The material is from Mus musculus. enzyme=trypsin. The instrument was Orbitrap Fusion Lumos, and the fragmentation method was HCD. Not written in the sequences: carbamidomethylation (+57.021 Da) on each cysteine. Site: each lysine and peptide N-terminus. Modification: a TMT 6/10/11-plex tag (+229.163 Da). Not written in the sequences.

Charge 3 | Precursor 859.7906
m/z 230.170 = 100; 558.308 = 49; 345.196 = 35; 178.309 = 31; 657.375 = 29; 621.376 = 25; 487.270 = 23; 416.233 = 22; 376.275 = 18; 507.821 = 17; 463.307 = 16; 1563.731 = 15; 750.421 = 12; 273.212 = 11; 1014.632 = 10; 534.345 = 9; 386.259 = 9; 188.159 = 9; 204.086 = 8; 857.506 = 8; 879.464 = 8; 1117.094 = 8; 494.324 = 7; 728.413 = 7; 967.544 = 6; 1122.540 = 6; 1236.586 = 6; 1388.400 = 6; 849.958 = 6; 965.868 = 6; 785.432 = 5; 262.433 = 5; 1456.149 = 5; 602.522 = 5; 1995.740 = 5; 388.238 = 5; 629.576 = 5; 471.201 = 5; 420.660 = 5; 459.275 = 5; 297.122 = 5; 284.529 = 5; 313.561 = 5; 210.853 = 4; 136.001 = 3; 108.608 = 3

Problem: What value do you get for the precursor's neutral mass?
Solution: A neutral mass of 2576.350 Da follows from (m/z − 1.00728) × 3.

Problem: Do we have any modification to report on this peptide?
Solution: Modifications to report: none.

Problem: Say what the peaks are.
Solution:
230.17  whole tag
345.20  b1+
376.28  y1+
388.24  a2+
416.23  b2+
459.28  a3+
463.31  y2+
487.27  b3+
507.82  b6++
534.35  y3+
558.31  b4+
621.38  y4+
657.38  b5+
728.41  b10++
750.42  y5+
785.43  b11++
849.96  b12++
879.46  y6+
1014.63  b6+
1117.09  y17++
1122.54  y8+
1236.59  y9+
1563.73  y12+

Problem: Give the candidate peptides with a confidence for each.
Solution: DAAAVKPTENNEEESASK
Estimated probability: 99%

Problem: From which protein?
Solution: Eukaryotic translation initiation factor 5B (Eif5b, Q05D44), residues 77 to 94.